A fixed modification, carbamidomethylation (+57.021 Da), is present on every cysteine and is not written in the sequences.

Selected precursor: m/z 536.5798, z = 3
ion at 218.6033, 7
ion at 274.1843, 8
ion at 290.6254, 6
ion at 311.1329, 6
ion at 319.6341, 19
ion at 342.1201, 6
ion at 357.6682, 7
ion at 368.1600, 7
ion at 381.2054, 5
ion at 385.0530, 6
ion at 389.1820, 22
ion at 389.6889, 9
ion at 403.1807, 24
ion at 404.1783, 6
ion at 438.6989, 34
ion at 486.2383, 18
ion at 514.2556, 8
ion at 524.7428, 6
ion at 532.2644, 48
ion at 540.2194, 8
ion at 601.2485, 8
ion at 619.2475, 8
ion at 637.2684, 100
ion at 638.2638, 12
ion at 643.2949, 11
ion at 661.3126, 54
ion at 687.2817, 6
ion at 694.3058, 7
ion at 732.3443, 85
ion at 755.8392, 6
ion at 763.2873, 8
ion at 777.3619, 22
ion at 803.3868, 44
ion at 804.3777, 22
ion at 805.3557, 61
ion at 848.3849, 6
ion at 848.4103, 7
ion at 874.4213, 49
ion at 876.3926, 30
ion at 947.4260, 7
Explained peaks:
y2 274.1843
y4 532.2644
y5 661.3126
y6 732.3443
y7 803.3868
y8 874.4213
y9++ 486.2383
y16++ 755.8392
b7++ 290.6254
b8 637.2684
b10 805.3557
b10++ 403.1807
b11 876.3926
b11++ 438.6989
b12 947.4260
y4-H2O 514.2556
y5-H2O 643.2949
y6-H2O++ 357.6682
b8-H2O 619.2475
a10 777.3619
Proposed peptide: PSSHGGGGPAAAEEEVR [99%]
Formula: C65H102N22O26; Monoisotopic mass: 1606.7336 Da; Precursor error: -9.9 ppm; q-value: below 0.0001; Protein match: Diacylglycerol O-acyltransferase 1 (DGAT1, O75907); Organism: Homo sapiens; Precursor neutral mass: 1606.718 Da; Order not fixed by the main ion series: S2-G7, V16-R17

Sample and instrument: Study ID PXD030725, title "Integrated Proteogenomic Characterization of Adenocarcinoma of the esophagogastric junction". Source organism: Homo sapiens. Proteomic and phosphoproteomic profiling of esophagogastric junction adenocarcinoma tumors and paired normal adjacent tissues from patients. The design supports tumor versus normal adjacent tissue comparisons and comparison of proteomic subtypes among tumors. Recorded for this sample: material: esophagogastric junction tissue. Cleavage enzyme: trypsin. Spectra were acquired on autoflex.